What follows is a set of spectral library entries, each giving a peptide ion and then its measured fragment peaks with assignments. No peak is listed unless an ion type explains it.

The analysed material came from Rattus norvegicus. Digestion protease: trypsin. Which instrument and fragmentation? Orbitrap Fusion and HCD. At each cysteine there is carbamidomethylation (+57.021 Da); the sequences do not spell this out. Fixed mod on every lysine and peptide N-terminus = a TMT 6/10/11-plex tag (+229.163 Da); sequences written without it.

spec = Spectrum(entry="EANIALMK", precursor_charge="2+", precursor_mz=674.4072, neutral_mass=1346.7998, data=[(989.600,15,"y7"),(972.538,13,"b7"),(918.565,9,"y6"),(901.540,1,"y6-NH3"),(841.498,37,"b6"),(824.472,3,"b6-NH3"),(813.503,5,"a6"),(804.522,11,"y5"),(728.414,72,"b5"),(711.387,3,"b5-NH3"),(710.404,1,"b5-H2O"),(700.420,6,"a5"),(691.438,46,"y4"),(665.895,10,"prec-NH3^2+"),(665.402,2,"prec-H2O^2+"),(657.377,50,"b4"),(629.382,34,"a4"),(620.401,30,"y3"),(544.293,91,"b3"),(516.298,14,"a3"),(507.316,41,"y2"),(430.250,27,"b2"),(402.255,11,"a2"),(376.276,44,"y1"),(370.209,5,"ANIA internal"),(359.249,1,"y1-NH3"),(359.213,51,"b1"),(331.218,30,"a1"),(299.171,7,"ANI internal"),(230.170,100,"intact tag"),(228.134,3,"NI internal"),(200.139,2,"NI-CO internal"),(186.087,4,"AN internal"),(185.128,1,"IA internal"),(157.133,2,"IA-CO internal")])
Reliability: 99%

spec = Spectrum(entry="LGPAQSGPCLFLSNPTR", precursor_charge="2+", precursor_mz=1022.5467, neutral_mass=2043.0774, data=[(1348.669,6,"y12"),(1261.635,12,"y11"),(1204.613,6,"y10"),(1097.565,4,"b9"),(840.477,11,"b7"),(834.447,5,"y7"),(783.457,5,"b6"),(755.462,4,"a6"),(696.425,14,"b5"),(687.378,4,"y6"),(574.294,7,"y5"),(568.365,9,"b4"),(540.370,10,"a4"),(487.263,5,"y4"),(470.235,6,"y4-NH3"),(400.276,15,"b2"),(373.220,10,"y3"),(371.175,8,"PCL internal"),(370.173,3,"QSGP internal"),(356.193,14,"y3-NH3"),(343.254,24,"b1"),(315.259,24,"a1"),(315.112,7,"GPC internal"),(297.155,6,"PAQ internal"),(259.139,4,"y2-NH3"),(230.170,100,"intact tag"),(175.119,11,"y1"),(158.092,3,"y1-NH3"),(133.043,3,"immonium C(cam)"),(120.081,7,"immonium F")])
Reliability: 99%

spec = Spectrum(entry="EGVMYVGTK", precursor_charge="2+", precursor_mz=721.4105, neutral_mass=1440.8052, data=[(1083.607,7,"y8"),(1026.586,1,"y7"),(965.496,7,"b7"),(927.517,11,"y6"),(908.475,15,"b6"),(880.479,7,"a6"),(809.407,40,"b5"),(796.477,17,"y5"),(781.412,21,"a5"),(712.405,2,"prec-H2O^2+"),(646.344,68,"b4"),(633.414,23,"y4"),(618.349,10,"a4"),(534.345,42,"y3"),(516.334,2,"y3-H2O"),(515.303,61,"b3"),(487.308,49,"a3"),(477.324,11,"y2"),(459.313,3,"y2-H2O"),(451.202,3,"GVMY internal"),(416.235,50,"b2"),(394.179,2,"VMY internal"),(388.240,6,"a2"),(376.276,26,"y1"),(359.213,28,"b1"),(331.218,22,"a1"),(295.111,3,"MY internal"),(288.138,4,"GVM internal"),(267.116,6,"MY-CO internal"),(230.170,100,"intact tag"),(136.075,5,"immonium Y")])
Reliability: 99%